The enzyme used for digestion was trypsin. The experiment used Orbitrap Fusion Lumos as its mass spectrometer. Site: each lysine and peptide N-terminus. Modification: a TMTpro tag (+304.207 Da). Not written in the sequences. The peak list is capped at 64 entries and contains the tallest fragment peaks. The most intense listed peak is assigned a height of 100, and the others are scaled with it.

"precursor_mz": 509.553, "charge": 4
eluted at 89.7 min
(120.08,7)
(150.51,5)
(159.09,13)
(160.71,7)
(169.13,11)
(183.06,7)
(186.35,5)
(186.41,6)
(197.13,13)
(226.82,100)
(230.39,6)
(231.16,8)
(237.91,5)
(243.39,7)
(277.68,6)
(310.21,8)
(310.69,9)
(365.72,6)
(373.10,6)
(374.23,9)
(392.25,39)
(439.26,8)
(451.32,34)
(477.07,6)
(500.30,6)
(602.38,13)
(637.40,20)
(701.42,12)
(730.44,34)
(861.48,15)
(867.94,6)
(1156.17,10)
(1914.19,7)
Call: SPIAGMPVLEVWK
How sure: 99%
Close rivals: none
Modified residues: only the fixed ones | Elemental formula: C83[13C]14H157N17[15N]4O23S | Bond coverage: 6 of 12 | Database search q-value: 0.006 | Stretches of unproven order: P2-I3, A4-G5, P7-V11
Identified fragments: Imm-W 159.09 | internal PVL 310.21 | y2-NH3^2 310.69 | b1 392.25 | internal PVLE 439.26 | y1 451.32 | b3 602.38 | y2 637.40 | b5 730.44 | b6 861.48